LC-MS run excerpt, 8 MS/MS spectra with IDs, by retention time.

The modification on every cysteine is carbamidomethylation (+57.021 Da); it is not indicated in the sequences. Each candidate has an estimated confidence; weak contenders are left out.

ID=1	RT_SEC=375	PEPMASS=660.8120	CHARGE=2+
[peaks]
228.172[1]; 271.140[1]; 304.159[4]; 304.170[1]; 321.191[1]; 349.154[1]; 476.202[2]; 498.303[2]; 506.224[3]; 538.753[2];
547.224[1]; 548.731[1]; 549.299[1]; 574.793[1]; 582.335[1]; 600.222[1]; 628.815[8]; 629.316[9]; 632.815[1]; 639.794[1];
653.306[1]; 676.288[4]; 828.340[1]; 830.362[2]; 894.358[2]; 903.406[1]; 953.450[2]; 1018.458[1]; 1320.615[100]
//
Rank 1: KVQAAM[Oxidation]AEGDER (confidence 0.90)
Fragment ions:
- y2 +ER, 304.16
- y4 +GD, 476.20
- y6 +AE, 676.29
- y8 +AM[Oxidation], 894.36
- y10(2+) +QA, 547.22
- b2 +KV, 228.17
- b5 +QAA, 498.30
- y8-CH4SO, 830.36
- precursor-CH4SO(2+), 628.82
- precursor, 1320.62
- precursor-CH4SO(2+)+i, 629.32

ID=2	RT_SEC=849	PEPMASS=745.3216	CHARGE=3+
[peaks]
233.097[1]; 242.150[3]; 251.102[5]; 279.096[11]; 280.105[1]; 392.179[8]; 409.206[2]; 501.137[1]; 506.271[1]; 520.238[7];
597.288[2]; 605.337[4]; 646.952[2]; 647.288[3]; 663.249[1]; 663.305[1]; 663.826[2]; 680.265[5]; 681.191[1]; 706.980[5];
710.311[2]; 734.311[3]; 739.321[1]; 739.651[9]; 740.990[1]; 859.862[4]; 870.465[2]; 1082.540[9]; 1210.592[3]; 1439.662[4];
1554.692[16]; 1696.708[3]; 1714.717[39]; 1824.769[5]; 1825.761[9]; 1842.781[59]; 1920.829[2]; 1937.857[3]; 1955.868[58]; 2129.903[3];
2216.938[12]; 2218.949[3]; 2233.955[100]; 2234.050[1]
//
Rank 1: DYLQCDNDQPDHQVSIMR (confidence 0.99)
Fragment ions:
- y4, 506.27
- y5 +V, 605.34
- y7 +HQ, 870.47
- y9 +PD, 1082.54
- y10 +Q, 1210.59
- y11(2+) +D, 663.31
- y12 +N, 1439.66
- y13 +D, 1554.69
- y14 +C, 1714.72
- y15 +Q, 1842.78
- y16 +L, 1955.87
- y17(3+) +Y, 706.98
- b2 +DY, 279.10
- b3 +L, 392.18
- b4 +Q, 520.24
- b5 +C, 680.27
- y10-NH3(2+), 597.29
- y14-H2O, 1696.71
- y15-H2O, 1824.77
- y15-NH3, 1825.76
- y16-H2O, 1937.86
- b5-NH3, 663.25
- a2, 251.10
- precursor-H2O(3+), 739.32
- precursor-NH3(3+), 739.65
- precursor, 2233.96
- int. LQ, 242.15

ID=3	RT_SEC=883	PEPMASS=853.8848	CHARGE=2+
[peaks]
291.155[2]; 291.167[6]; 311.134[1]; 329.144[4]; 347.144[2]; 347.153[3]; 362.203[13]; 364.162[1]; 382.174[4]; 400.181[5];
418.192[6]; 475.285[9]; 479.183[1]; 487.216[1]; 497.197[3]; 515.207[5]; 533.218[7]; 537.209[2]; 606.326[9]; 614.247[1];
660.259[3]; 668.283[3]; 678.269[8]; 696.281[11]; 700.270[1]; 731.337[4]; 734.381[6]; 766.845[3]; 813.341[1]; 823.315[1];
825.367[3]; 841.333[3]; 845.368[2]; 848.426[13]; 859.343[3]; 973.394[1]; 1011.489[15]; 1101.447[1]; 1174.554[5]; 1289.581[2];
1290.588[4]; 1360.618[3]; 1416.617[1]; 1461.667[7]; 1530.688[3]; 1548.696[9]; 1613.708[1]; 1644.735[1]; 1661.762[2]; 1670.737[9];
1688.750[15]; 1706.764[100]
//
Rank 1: GTSTADYYNQMIASGK (confidence 0.99)
Fragment ions:
- y3 +SGK, 291.17
- y4 +A, 362.20
- y5 +I, 475.29
- y6 +M, 606.33
- y7 +Q, 734.38
- y8 +N, 848.43
- y9 +Y, 1011.49
- y10 +Y, 1174.55
- y11 +D, 1289.58
- y12 +A, 1360.62
- y13 +T, 1461.67
- y13(2+), 731.34
- y14 +S, 1548.70
- y15(2+) +T, 825.37
- b4, 347.15
- b5 +A, 418.19
- b6 +D, 533.22
- b7 +Y, 696.28
- b8 +Y, 859.34
- b9 +N, 973.39
- b10 +Q, 1101.45
- b13 +MIA, 1416.62
- y14-H2O, 1530.69
- b4-H2O, 329.14
- b5-H2O, 400.18
- b6-H2O, 515.21
- b7-H2O, 678.27
- b8-H2O, 841.33
- a7, 668.28
- precursor-NH3(2+), 845.37
- precursor, 1706.76
- int. YNQM, 537.21

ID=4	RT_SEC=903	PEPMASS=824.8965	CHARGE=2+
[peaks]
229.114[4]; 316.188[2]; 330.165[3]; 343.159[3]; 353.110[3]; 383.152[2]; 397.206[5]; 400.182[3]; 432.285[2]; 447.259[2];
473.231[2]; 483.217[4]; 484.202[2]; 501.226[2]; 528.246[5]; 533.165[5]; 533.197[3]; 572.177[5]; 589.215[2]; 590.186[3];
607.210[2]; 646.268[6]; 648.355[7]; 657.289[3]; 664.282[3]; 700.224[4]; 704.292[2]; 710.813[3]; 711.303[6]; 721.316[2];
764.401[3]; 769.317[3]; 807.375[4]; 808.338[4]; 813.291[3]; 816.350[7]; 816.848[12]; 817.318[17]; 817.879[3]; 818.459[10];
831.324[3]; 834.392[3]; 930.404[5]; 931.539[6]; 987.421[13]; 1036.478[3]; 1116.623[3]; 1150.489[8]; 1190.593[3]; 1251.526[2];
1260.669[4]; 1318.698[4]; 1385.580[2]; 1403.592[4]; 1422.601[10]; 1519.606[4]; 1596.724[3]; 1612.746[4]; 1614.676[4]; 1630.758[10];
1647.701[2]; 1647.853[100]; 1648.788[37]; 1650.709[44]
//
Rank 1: ECENGQLGLSETALK (confidence 0.90)
Fragment ions:
- y4, 432.29
- y6 +SE, 648.36
- y8 +GL, 818.46
- y9 +L, 931.54
- y11 +GQ, 1116.62
- b4, 533.17
- b5 +G, 590.19
- b7 +QL, 831.32
- b5-H2O, 572.18
- precursor, 1648.79
Likely interfering peptide: IDNGTYGICEMSYK, charge 2, m/z 825.86; its peaks: b3 343.16, y3 397.21, b4 400.18, b5 501.23, y4 528.25, y5 657.29, b7 721.32, y6 817.32, b8 834.39, y7 930.40, y8 987.42, y9 1150.49, y12 1422.60

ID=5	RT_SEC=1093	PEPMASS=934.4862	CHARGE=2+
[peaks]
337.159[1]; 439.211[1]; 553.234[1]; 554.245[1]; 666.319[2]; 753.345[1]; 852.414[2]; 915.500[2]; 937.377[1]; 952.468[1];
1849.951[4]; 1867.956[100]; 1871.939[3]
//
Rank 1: AGAHTDLSVTGWNVQALK (confidence 0.90)
Fragment ions:
- y8, 915.50
- b4, 337.16
- b6 +TD, 553.23
- b7 +L, 666.32
- b8 +S, 753.35
- b9 +V, 852.41
- precursor, 1867.96

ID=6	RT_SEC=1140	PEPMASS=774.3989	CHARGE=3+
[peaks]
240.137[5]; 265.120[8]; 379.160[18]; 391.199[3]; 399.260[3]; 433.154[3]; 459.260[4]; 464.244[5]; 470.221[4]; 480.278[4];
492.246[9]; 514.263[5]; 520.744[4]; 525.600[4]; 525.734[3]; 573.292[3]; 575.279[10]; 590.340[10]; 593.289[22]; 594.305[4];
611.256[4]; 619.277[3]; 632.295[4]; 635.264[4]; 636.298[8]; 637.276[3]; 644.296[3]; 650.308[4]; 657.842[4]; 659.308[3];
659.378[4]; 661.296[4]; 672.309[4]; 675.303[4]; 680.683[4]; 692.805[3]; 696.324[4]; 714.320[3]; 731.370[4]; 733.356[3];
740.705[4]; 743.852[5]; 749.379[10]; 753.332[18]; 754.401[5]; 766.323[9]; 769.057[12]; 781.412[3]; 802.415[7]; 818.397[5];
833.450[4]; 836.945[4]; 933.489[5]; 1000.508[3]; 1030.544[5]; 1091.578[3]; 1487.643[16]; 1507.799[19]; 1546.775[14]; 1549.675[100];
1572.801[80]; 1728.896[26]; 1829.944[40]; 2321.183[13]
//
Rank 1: TYNITGVPAM[Oxidation]VVVDADGKELGR (confidence 0.90)
Fragment ions:
- y6, 659.38
- y15, 1572.80
- y17 +GV, 1728.90
- y18 +T, 1829.94
- b2 +TY, 265.12
- b3 +N, 379.16
- b4 +I, 492.25
- b5 +T, 593.29
- b6 +G, 650.31
- b7 +V, 749.38
- b5-H2O, 575.28
- b6-H2O, 632.30
- b7-H2O, 731.37
- b10-CH4SO, 1000.51
- precursor, 2321.18
- int. YNI, 391.20

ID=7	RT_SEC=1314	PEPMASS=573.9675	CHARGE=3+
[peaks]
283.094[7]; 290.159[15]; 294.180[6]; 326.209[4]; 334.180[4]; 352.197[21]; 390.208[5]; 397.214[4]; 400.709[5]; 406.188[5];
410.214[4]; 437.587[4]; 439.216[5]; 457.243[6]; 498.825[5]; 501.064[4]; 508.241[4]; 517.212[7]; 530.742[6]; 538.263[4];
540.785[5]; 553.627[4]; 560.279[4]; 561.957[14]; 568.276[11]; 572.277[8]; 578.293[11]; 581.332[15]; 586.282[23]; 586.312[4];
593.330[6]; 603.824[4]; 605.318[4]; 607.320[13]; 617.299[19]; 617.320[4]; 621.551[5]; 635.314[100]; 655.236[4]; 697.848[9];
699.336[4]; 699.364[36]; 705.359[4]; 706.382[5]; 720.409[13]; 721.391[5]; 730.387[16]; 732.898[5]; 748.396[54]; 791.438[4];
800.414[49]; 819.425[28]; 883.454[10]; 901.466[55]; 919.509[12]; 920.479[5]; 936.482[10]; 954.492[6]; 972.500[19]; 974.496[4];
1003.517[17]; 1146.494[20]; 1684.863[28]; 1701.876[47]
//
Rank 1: HTLPEGLATTLEYFK (confidence 0.99)
Fragment ions:
- y2 +FK, 294.18
- y3 +Y, 457.24
- y4 +E, 586.28
- y5 +L, 699.36
- y6 +T, 800.41
- y6(2+), 400.71
- y7 +T, 901.47
- y8 +A, 972.50
- b3 +HTL, 352.20
- b5 +PE, 578.29
- b6 +G, 635.31
- b7 +L, 748.40
- b8 +A, 819.43
- b8(2+), 410.21
- b9 +T, 920.48
- y4-H2O, 568.28
- y7-H2O, 883.45
- y8-H2O, 954.49
- b5-H2O, 560.28
- b6-H2O, 617.30
- b7-H2O, 730.39
- b10-H2O, 1003.52
- a6, 607.32
- a8, 791.44

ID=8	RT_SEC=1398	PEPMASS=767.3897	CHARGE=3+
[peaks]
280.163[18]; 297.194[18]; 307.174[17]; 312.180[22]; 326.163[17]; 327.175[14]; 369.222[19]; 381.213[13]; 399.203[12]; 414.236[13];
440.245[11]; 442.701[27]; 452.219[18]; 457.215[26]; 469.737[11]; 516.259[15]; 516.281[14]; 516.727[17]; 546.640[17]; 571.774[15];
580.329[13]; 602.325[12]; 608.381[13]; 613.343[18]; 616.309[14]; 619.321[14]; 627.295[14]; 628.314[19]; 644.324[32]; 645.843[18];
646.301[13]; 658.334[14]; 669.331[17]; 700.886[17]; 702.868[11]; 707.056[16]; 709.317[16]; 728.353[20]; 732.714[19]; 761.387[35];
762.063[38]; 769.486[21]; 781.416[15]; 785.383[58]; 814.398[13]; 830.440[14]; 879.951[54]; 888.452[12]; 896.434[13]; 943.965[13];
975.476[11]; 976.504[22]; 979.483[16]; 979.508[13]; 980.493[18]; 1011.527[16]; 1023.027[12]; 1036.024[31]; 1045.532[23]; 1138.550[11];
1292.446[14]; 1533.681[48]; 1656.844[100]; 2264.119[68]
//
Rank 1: QTLAETPCQLLFIGDSITHR (confidence 0.90)
Fragment ions:
- y2 +HR, 312.18
- y5 +SIT, 613.34
- y5(2+), 307.17
- y6 +D, 728.35
- y7 +G, 785.38
- y9 +FI, 1045.53
- y14, 1656.84
- y16(2+) +ET, 943.97
- y17(2+) +A, 979.48
- y18(2+) +L, 1036.02
- b4, 414.24
- b6 +ET, 644.32
- b3-NH3, 326.16
- b6-NH3, 627.30
- precursor-H2O(3+), 761.39

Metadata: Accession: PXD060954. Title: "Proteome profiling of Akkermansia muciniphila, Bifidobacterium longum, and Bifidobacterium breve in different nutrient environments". Species: Akkermansia muciniphila ATCC BAA-835. The study asks how glycans shape growth and protein expression of Akkermansia muciniphila, Bifidobacterium breve and Bifidobacterium longum in monoculture and pairwise co-culture. Cultures were grown anaerobically for 24 h in BHI base medium alone or with glucose + N-acetylglucosamine, mucin or arabinoxylan, with three biological replicates each, and analysed by label-free proteomics. Sample details: strain: ATCC BAA-835; treatment: monoculture; medium: BHI base medium; material: cell pellet; time: 24 h. Digestion protease: trypsin. Note that the instrument was timsTOF Pro.